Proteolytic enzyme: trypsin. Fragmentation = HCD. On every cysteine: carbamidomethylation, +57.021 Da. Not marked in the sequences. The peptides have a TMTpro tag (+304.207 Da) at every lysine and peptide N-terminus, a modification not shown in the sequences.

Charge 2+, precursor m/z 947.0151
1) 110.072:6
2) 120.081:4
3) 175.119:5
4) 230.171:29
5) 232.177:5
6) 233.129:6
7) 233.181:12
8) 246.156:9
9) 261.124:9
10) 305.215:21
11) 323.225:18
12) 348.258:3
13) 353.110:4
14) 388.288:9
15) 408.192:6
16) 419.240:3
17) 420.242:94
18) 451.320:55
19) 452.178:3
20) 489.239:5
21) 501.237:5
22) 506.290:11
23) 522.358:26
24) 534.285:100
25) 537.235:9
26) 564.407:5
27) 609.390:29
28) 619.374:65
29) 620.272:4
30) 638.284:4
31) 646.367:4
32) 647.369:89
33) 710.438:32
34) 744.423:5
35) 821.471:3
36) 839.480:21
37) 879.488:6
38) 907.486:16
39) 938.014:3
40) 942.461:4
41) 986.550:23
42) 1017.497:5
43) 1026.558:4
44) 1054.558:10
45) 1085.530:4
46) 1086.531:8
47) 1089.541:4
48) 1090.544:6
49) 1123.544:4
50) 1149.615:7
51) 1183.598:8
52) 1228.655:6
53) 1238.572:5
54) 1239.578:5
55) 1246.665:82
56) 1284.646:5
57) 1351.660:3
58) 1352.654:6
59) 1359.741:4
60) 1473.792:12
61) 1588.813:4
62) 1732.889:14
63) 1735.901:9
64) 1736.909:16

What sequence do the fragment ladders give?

Precursor (2+) at m/z 947.0151: neutral mass 1892.016 Da.

y ions read from the C-terminal end; the starting point is water plus a proton (19.018):
y1 451.320: +432.302 = K(+304.21)
y2 522.358: +71.038 = A
y3 609.390: +87.032 = S
y4 710.438: +101.048 = T
y5 839.480: +129.042 = E
y6 986.550: +147.070 = F
y7 1149.615: +163.065 = Y
y8 1246.665: +97.050 = P
y9 1359.741: +113.076 = L/I
y10 1473.792: +114.051 = N
From the last y ion to the intact peptide (MH+): 419.23 = tentatively D, after taking off the terminal +304.21

For the b series, read from the N-terminus and start from a proton (1.007):
b1 420.242: +419.235 = tentatively D, after taking off the terminal +304.21
b2 534.285: +114.043 = N
b3 647.369: +113.084 = L/I
b4 744.423: +97.054 = P
b5 907.486: +163.063 = Y
b6 1054.558: +147.072 = F
b7 1183.598: +129.040 = E
b8 1284.646: +101.048 = T
Gap from the last b ion to MH+ - H2O: 590.37 = a gap, left open

Partial sequence: <419.235>NLPYFETSAK. Each L may be isoleucine.

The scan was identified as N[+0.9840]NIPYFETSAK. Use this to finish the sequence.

419.235 = [+304.2071]-N[+0.9840] (calculated 419.234)
Peptide mass: 1892.018 Da (calculated).

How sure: 99%
Fragment matches:
mz,ion
120.081,imm F
233.129,PY-CO internal
261.124,PY internal
305.215,intact tag
408.192,PYF internal
420.242,b1
451.320,y1
506.290,a2
522.358,y2
534.285,b2
537.235,PYFE internal
609.390,y3
619.374,a3
638.284,PYFET internal
647.369,b3
710.438,y4
744.423,b4
821.471,y5-H2O
839.480,y5
879.488,a5
907.486,b5
938.014,prec-H2O^2
986.550,y6
1026.558,a6
1054.558,b6
1149.615,y7
1183.598,b7
1228.655,y8-H2O
1246.665,y8
1284.646,b8
1359.741,y9
1473.792,y10